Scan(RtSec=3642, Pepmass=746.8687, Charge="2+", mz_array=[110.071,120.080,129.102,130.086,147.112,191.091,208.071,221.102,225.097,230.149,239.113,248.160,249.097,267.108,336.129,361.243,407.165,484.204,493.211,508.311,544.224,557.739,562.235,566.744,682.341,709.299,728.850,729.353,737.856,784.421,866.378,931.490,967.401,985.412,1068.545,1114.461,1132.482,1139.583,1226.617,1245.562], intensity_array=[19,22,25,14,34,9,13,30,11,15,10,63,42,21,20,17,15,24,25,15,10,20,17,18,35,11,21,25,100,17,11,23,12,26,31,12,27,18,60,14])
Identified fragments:
110.071: immonium H
120.080: immonium F
129.102: y1-H2O+
130.086: y1-NH3+
147.112: y1+
225.097: internal-HS
230.149: y2-H2O+
239.113: a2+
248.160: y2+
249.097: b2-H2O+
267.108: b2+
336.129: b3-H2O+
361.243: y3+
407.165: b4-H2O+
484.204: b8-H2O++
493.211: b8++
508.311: y4+
544.224: b5-H2O+
557.739: b9-H2O++
562.235: b5+
566.744: b9++
682.341: y11++
709.299: b6+
737.856: prec-H2O++
784.421: y6+
931.490: y7+
967.401: b8-H2O+
985.412: b8+
1068.545: y8+
1114.461: b9-H2O+
1132.482: b9+
1139.583: y9+
1226.617: y10+
1245.562: b10+
Putative IDs:
- [+42.0106]-SHSAHFFEFLTK [confident]
Mods: acetylation on the N-terminus; Measured neutral mass: 1491.723 Da

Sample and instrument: The material is from Homo sapiens. Proteins were cut into peptides with trypsin. Fragmentation type: HCD.